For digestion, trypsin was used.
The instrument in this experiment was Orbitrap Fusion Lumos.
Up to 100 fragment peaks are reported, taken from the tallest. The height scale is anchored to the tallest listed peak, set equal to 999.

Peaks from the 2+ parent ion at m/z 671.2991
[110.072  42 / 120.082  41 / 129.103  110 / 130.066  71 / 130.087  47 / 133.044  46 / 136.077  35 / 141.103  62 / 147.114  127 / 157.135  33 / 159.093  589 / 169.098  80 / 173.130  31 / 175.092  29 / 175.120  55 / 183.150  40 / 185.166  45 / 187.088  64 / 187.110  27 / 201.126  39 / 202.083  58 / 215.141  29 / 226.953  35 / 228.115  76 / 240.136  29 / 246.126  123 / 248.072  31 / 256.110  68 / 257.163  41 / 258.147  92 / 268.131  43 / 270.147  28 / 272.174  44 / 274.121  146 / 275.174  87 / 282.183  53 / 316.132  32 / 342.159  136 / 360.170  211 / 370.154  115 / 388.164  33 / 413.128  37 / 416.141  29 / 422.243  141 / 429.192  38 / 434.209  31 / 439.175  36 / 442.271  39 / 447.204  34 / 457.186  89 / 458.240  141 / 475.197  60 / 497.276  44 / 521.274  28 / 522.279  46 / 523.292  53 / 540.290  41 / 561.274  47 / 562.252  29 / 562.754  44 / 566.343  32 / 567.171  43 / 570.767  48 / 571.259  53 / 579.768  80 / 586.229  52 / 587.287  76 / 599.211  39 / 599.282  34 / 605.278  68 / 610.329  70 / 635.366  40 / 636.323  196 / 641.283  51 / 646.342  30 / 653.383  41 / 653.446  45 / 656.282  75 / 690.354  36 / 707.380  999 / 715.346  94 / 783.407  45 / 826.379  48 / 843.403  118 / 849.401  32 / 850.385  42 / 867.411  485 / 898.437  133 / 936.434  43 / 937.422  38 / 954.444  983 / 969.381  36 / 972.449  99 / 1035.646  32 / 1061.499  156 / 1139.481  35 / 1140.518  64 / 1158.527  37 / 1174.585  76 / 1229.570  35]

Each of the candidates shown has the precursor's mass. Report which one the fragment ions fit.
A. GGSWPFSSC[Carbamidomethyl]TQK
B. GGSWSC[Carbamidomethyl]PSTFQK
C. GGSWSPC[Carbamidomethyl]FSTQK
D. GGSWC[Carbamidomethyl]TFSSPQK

(B)

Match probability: 99%
Assignments: y(6) at 707.380; y(8) at 954.444; W immonium at 159.093; y(7) at 867.411; a(4) at 360.170; int SW at 274.121; y(3) at 422.243; y(1) at 147.114; int SW-28 at 246.126; b(4)-18 at 370.154; y(1)-18 at 129.103; y(2)-17 at 258.147; b(5)-18 at 457.186; y(2) at 275.174; y(5) at 610.329; y(10)-18^2 at 605.278; int SW-18 at 256.110; y(9) at 1140.518; b(5) at 475.197; b(3) at 202.083; y(4) at 523.292; y(9)^2 at 570.767; y(1)-17 at 130.087; int PSTFQ at 561.274; C(cam) immonium at 133.044; y(8)-18 at 936.434; y(7)-17 at 850.385; F immonium at 120.082; y(2)-18 at 257.163; y(8)-17 at 937.422; y(6)-17 at 690.354; a(5) at 447.204; b(4) at 388.164; y(7)-18 at 849.401; y(7)^2 at 434.209; int SC[Carbamidomethyl] at 248.072; y(9)-17^2 at 562.252